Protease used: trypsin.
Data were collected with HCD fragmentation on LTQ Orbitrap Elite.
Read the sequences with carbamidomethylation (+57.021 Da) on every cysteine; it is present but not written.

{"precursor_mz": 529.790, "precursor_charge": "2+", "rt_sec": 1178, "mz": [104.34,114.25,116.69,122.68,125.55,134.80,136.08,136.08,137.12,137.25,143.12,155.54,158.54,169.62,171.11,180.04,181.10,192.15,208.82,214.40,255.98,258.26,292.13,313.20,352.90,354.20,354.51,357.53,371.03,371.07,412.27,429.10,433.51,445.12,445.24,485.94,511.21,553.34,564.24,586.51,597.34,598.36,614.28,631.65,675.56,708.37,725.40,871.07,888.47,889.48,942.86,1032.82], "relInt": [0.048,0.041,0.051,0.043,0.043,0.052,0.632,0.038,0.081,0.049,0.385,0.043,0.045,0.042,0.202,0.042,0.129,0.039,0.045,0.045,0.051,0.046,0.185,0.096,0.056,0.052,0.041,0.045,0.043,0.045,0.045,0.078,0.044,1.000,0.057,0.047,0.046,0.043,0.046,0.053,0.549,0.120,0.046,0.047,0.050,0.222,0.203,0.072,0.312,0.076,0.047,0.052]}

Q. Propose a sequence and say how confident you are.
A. AVYQGAGVSAK[+8.0142], almost certain, 99%

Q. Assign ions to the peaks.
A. Imm-Y at 136.08; y1-H2O at 137.12; a2 at 143.12; b2 at 171.11; internal YQ at 292.13; y3 at 313.20; y8-H2O++ at 354.20; y4 at 412.27; y7 at 597.34; y8-NH3 at 708.37; y8 at 725.40; y9 at 888.47

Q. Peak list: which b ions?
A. b2.

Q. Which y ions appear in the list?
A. y3, y4, y7, y8 and y9.